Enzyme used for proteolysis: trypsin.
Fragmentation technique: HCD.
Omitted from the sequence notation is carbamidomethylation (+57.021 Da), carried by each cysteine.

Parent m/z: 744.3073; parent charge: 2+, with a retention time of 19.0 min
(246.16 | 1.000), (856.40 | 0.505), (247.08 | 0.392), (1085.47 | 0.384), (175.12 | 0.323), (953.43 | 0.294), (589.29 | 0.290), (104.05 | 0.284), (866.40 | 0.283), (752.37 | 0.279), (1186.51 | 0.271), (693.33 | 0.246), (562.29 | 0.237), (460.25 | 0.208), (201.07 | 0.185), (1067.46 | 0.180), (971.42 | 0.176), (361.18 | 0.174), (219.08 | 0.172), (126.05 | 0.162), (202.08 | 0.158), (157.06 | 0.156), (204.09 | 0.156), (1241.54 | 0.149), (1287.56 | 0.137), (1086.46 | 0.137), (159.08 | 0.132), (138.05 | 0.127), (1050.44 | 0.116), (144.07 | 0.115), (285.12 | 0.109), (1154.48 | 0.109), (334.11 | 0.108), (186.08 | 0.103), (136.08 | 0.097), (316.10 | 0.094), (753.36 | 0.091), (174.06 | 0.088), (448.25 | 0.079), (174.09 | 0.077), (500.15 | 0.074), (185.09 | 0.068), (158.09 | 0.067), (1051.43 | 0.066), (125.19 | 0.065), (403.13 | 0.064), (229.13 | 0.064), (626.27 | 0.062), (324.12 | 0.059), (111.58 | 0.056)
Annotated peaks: {"104.05": "immonium M", "136.08": "immonium Y", "158.09": "y1-NH3", "175.12": "y1", "219.08": "a2", "229.13": "y2-NH3", "246.16": "y2", "247.08": "b2", "316.10": "b3-H2O", "334.11": "b3", "361.18": "y3", "403.13": "b4-H2O", "460.25": "y4", "589.29": "y5", "866.40": "y7", "953.43": "y8", "1241.54": "y11"}
Top hit: MDSSNSNYEVDAR (confidence 0.99)
Chemical formula: C58H90N18O26S; Calculated monoisotopic mass: 1486.5994 Da; Error: +0.4 ppm; Share of listed intensity explained: 45%; Backbone bonds with an ion: 9 of 12; Measured neutral mass: 1486.600 Da
Apparently also in the isolation window: NSTTNDYMNTTAR, 2+, precursor 744.83. Ions: b2 202.08, y4 448.25, y5 562.29, y6 693.33, y7 856.40, y8 971.42, y9 1085.47, y10 1186.51